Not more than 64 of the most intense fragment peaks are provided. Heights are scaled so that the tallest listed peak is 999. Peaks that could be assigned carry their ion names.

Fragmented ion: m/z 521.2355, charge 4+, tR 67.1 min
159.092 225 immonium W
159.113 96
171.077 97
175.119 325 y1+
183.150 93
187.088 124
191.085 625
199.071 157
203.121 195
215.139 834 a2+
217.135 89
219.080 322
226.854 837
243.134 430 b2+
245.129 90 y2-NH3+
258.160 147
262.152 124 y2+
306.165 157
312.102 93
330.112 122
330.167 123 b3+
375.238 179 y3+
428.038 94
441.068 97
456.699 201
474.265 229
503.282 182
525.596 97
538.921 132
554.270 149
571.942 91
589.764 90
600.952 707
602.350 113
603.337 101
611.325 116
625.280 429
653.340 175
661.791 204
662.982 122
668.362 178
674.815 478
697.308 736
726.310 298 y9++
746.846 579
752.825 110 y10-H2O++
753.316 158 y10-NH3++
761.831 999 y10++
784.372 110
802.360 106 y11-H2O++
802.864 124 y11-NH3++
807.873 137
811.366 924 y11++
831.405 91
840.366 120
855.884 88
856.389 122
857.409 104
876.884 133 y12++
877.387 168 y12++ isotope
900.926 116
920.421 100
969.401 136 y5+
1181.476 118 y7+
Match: IESMVANRPDWC[Glutathione]ISR (confidence 90%)
Mods: glutathionylation on C12 | Order taken from the database: I1-E2, N7-R8, P9-D10, W11-C12

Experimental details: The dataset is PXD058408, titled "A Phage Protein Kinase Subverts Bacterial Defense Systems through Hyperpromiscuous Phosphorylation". Taxonomy: Escherichia coli. Conditions of this sample: material: cells. enzyme=trypsin. Fragment ions were generated by HCD.